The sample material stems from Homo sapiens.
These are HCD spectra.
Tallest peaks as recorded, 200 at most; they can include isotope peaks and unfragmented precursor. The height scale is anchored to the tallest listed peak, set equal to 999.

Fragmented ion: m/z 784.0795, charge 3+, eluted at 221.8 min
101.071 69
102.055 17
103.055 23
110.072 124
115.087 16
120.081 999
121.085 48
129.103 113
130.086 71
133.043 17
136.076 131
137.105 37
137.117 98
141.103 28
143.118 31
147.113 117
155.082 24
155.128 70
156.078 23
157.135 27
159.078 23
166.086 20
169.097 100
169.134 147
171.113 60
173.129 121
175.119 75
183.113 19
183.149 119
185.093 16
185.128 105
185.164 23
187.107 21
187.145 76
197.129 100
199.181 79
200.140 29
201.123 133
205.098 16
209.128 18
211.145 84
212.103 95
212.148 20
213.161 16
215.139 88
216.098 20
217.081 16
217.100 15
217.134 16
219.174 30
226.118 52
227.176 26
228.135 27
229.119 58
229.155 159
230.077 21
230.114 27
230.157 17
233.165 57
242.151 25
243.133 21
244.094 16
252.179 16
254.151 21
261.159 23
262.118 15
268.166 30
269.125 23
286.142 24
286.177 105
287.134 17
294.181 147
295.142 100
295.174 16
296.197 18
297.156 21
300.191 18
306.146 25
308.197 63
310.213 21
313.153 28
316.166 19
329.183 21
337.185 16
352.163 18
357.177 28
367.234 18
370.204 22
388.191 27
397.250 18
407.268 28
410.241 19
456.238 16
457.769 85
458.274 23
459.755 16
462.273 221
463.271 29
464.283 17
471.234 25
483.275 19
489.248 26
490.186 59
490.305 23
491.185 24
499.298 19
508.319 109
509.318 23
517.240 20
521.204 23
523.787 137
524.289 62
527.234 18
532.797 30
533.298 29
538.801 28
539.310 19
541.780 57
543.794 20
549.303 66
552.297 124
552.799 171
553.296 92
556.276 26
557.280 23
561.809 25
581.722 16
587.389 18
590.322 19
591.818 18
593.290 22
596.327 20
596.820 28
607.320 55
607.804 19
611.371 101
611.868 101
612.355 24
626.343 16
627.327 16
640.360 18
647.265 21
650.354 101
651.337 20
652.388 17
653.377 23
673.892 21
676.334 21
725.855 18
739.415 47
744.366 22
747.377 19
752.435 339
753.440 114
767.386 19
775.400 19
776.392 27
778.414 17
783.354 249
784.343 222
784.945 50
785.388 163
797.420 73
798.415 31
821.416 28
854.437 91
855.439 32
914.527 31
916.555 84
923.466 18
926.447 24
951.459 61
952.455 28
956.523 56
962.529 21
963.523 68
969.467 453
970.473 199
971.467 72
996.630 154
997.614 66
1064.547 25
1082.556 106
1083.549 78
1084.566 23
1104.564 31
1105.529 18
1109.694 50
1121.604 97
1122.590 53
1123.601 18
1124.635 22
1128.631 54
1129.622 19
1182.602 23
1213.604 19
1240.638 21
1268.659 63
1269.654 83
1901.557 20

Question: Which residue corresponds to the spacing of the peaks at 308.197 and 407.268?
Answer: Subtraction gives 99.071, which matches the residue mass of valine (V) (99.068).

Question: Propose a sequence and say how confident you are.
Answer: {"PPLVTPFPNTGFIN(deam)GFTSPAFK": 0.99}

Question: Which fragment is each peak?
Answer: 120.08 = imm F, 121.09 = imm F isotope, 129.10 = y1-H2O, 130.09 = y1-NH3, 141.10 = internal-PA-CO, 147.11 = y1, 159.08 = internal-TG, 169.10 = internal-PA, 173.13 = internal-VT-CO, 183.11 = y3++, 183.15 = internal-PL-CO, 185.09 = internal-SP, 185.16 = internal-LV-CO, 201.12 = internal-VT, 205.10 = internal-GF, 211.15 = internal-PL, 212.10 = internal-PN, 212.15 = internal-PL isotope, 213.16 = internal-LV, 216.10 = internal-NT, 229.12 = internal-IN(deam), 233.17 = internal-FI-CO, 261.16 = internal-FI, 286.14 = internal-IN(deam)G, 294.18 = y2, 295.14 = internal-PNT-H2O, 306.15 = internal-TGF, 308.20 = b3, 310.21 = internal-PLV, 313.15 = internal-PNT, 316.17 = internal-PAF, 357.18 = internal-TSPA, 407.27 = b4, 462.27 = y4, 490.31 = b5-H2O, 508.32 = b5, 509.32 = b5 isotope, 517.24 = internal-PNTGF, 541.78 = y10++, 549.30 = y5, 650.35 = y6, 752.44 = b7, 753.44 = b7 isotope, 778.41 = precursor-NH3+++, 797.42 = y7, 854.44 = y8, 855.44 = y8 isotope, 951.46 = y9-H2O, 952.46 = y9-H2O isotope, 963.52 = b9, 969.47 = y9, 970.47 = y9 isotope, 1064.55 = y10-H2O, 1082.56 = y10, 1104.56 = b11-NH3, 1121.60 = b11, 1268.66 = b12, 1269.65 = b12 isotope